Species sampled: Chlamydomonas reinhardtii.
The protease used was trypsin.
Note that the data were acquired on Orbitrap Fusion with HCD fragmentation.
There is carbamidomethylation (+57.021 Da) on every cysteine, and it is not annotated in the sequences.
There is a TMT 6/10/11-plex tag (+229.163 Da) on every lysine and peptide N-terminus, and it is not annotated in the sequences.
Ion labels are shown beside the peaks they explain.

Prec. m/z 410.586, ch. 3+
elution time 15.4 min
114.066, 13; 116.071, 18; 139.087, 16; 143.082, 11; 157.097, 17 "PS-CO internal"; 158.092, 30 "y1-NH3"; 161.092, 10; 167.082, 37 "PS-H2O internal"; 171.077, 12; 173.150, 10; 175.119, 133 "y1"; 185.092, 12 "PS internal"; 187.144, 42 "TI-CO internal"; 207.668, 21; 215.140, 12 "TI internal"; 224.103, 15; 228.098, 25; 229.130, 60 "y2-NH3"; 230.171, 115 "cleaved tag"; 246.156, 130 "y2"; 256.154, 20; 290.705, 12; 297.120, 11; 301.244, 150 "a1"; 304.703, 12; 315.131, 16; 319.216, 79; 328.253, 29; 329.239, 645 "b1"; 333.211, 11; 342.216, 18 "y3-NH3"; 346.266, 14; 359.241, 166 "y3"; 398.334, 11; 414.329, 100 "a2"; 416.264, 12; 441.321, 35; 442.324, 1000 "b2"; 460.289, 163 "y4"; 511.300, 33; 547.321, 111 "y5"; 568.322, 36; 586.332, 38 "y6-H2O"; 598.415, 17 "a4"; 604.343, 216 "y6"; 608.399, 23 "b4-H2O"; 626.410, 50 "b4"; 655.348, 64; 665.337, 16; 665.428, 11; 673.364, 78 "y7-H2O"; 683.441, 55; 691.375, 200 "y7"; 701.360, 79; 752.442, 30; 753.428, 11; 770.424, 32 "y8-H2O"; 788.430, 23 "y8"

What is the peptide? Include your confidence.
VIPSGSTIAR [almost certain]

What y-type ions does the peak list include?
y1, y2, y3, y4, y5, y6, y7 and y8.

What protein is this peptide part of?
Uncharacterized protein (CHLRE_09g392867v5, A0A2K3DCH9), residues 2898 to 2907 (not unique: other genes encoding it, 1).

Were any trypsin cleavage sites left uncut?
The peptide contains none.